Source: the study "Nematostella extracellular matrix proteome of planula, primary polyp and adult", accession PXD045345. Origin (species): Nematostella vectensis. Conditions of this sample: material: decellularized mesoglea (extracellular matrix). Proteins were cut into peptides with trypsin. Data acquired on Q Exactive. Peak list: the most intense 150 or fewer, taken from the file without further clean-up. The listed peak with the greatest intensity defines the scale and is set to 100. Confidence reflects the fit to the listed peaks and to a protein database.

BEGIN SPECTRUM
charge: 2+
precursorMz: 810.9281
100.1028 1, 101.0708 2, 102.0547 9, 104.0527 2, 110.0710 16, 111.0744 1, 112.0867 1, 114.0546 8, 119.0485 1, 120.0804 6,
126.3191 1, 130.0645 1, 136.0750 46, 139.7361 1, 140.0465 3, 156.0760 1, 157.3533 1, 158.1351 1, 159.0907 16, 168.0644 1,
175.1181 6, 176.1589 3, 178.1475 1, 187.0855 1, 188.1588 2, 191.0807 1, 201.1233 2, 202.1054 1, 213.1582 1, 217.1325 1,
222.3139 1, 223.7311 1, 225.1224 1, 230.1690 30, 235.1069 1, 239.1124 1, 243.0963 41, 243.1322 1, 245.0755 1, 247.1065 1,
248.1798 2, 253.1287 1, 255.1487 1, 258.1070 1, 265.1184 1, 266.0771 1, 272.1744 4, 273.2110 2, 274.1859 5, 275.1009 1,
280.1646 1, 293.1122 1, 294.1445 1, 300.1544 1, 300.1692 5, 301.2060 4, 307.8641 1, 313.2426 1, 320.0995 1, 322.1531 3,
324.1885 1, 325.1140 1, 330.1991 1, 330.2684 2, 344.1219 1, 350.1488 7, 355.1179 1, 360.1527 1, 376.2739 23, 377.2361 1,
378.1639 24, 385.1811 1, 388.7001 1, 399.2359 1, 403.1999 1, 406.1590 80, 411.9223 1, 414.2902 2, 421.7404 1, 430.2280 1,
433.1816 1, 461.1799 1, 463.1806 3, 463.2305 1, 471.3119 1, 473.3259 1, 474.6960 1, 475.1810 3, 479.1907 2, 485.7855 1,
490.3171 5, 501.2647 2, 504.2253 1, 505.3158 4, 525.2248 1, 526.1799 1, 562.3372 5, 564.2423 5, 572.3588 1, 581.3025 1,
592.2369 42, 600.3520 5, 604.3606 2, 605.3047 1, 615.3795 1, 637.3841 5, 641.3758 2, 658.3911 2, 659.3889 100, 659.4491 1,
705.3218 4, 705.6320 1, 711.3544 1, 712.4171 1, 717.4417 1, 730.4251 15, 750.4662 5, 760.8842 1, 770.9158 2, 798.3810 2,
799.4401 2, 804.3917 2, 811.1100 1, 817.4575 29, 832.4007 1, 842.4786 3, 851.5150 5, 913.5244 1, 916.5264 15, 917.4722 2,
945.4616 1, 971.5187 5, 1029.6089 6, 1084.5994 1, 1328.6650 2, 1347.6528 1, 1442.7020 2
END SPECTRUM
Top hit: (+42.01)-AEYWLVSAPGEK(+229.16) - 99%
PTMs: acetylation on the N-terminus and a TMT 6/10/11-plex tag on K12
Formula: C73[13C]4H114N15[15N]O22
Monoisotopic mass: 1619.8398 Da
Organism: Nematostella vectensis
Neutral mass: 1619.842 Da
Residues the ladder does not order: none
Ion assignments:
m/z 102.0547: immonium E
m/z 114.0546: b1
m/z 136.0750: immonium Y
m/z 159.0907: immonium W
m/z 213.1582: internal-LV
m/z 230.1690: tag ion
m/z 243.0963: b2
m/z 265.1184: internal-EY-CO
m/z 272.1744: internal-WL-CO
m/z 275.1009: internal-EY-H2O
m/z 293.1122: internal-EY
m/z 300.1692: internal-WL
m/z 322.1531: internal-YW-CO
m/z 350.1488: internal-YW
m/z 376.2739: y1
m/z 378.1639: a3
m/z 399.2359: internal-WLV
m/z 406.1590: b3
m/z 461.1799: internal-EYW-H2O
m/z 463.2305: internal-YWL
m/z 479.1907: internal-EYW
m/z 505.3158: y2
m/z 562.3372: y3
m/z 564.2423: a4
m/z 592.2369: b4
m/z 641.3758: y4-H2O
m/z 659.3889: y4
m/z 705.3218: b5
m/z 712.4171: y5-H2O
m/z 730.4251: y5
m/z 799.4401: y6-H2O
m/z 804.3917: b6
m/z 817.4575: y6
m/z 916.5264: y7
m/z 1029.6089: y8